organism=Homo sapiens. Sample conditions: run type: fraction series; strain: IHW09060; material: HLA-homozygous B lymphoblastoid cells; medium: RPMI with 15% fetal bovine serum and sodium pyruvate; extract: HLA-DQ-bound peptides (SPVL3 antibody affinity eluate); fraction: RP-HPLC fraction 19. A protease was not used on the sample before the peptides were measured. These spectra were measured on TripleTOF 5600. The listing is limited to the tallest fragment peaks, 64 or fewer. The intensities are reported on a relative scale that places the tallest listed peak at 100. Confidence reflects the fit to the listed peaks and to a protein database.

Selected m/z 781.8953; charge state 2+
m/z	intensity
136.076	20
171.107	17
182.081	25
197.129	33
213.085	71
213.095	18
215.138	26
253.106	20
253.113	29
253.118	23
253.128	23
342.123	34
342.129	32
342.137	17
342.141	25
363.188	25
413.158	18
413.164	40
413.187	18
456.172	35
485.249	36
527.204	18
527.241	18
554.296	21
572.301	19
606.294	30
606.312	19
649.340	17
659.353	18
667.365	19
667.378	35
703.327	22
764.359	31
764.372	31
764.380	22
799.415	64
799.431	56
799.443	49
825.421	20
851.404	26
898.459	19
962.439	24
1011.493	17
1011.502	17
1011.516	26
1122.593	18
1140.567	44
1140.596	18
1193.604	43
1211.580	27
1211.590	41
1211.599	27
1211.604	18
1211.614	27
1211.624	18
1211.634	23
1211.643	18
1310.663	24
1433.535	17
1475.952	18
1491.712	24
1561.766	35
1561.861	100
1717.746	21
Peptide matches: {"ELNKSINPDEAVAY": 0.99}
Mods: none | Chemical formula: C68H107N17O25 | Calculated monoisotopic mass: 1561.7624 Da | Precursor mass error: +8.7 ppm | Observed mass: 1561.776 Da
Interpreted peaks: 182.08 -> y1, 253.12 -> y2, 764.36 -> y7, 572.30 -> b5, 799.43 -> b7, 1011.52 -> b9, 1140.57 -> b10, 1211.59 -> b11, 606.29 -> b11 2+, 1310.66 -> b12, 554.30 -> b5-H2O, 667.38 -> b6-H2O, 1193.60 -> b11-H2O, 215.14 -> a2, 342.13 -> internal-PDE, 413.16 -> internal-PDEA, 456.17 -> internal-NPDE, 136.08 -> immonium Y